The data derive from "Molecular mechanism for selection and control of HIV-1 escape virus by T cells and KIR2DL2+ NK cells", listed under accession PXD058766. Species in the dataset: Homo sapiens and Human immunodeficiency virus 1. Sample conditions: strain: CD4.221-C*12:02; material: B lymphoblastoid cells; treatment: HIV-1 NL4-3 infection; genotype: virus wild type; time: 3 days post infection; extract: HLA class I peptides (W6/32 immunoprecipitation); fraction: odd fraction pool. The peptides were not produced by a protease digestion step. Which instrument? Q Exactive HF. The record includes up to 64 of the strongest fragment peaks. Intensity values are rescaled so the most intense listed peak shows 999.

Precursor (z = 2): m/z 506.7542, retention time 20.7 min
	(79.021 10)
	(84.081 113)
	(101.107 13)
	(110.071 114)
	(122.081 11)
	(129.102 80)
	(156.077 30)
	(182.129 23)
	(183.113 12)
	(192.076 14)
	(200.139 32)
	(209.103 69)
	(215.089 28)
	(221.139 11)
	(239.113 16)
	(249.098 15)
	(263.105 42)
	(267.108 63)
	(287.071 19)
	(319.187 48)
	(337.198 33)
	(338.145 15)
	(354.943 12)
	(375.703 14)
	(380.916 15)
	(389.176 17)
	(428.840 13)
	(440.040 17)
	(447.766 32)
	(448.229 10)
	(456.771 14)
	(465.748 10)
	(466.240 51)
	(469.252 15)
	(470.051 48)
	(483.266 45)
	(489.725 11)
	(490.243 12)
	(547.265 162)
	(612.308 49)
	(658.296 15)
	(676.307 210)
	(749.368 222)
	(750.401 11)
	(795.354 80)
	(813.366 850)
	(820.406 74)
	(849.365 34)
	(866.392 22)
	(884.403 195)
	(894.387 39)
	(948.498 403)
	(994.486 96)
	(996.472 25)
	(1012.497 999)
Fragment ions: 263.105 is y2 | 490.243 is y4 | 547.265 is y5 | 676.307 is y6 | 813.366 is y7 | 884.403 is y8 | 200.139 is b2 | 337.198 is b3 | 466.240 is b4 | 750.401 is b7 | 375.703 is b7^2+ | 483.266 is y5-CH4SO | 612.308 is y6-CH4SO | 658.296 is y6-H2O | 749.368 is y7-CH4SO | 795.354 is y7-H2O | 820.406 is y8-CH4SO | 866.392 is y8-H2O | 182.129 is b2-H2O | 183.113 is b2-NH3 | 319.187 is b3-H2O | 448.229 is b4-H2O | 101.107 is a1 | 1012.497 is prec | 209.103 is AH internal | 239.113 is HE-CO internal | 249.098 is HE-H2O internal | 267.108 is HE internal | 338.145 is AHE internal | 84.081 is imm(K-NH3) | 110.071 is imm(H)
Candidate: KAHEGARPM(ox)
Match confidence: 0.99
Chemical formula: C41H69N15O13S | Calculated monoisotopic mass: 1011.4920 Da | Intensity explained: 78% | Backbone bonds with an ion: 6 of 8 | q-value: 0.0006 | Order not fixed by the main ion series: A6-R7, P8-M9